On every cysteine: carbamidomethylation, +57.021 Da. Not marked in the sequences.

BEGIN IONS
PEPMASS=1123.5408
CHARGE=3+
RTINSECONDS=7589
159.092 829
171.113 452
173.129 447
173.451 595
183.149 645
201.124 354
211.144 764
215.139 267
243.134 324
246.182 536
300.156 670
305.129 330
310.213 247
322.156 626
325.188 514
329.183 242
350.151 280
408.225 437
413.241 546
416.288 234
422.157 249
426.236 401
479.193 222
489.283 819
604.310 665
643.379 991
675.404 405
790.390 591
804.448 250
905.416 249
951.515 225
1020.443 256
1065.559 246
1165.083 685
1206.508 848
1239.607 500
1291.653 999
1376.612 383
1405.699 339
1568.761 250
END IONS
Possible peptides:
1. WYEELINKYPIVSIEDGLGEDDWDGWVK, probability 90%
Modifications: none
Calculated mass: 3367.5925 Da
Error: +2.4 ppm
Backbone bonds with an ion: 11 of 27
Protein match: Enolase (eno, Q8RI55)
Position in protein: 277-304
Neutral mass: 3367.601 Da
Fragment ions: y10 1206.51, immonium W 159.09, y4 489.28, int LGE 300.16, y5 604.31, a2 322.16, y6 790.39, y2 246.18, b9 1239.61, y12 1376.61, b2 350.15, y8 1020.44, int YEE 422.16, y7 905.42, int PIV 310.21, b3 479.19

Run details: Species: Fusobacterium nucleatum subsp. nucleatum ATCC 23726. Recorded for this sample: strain: ATCC 23726; material: cells; genome: NZ_CP028109.1. The proteins underwent trypsin digestion. Precursors were fragmented using HCD; instrument: Orbitrap Fusion.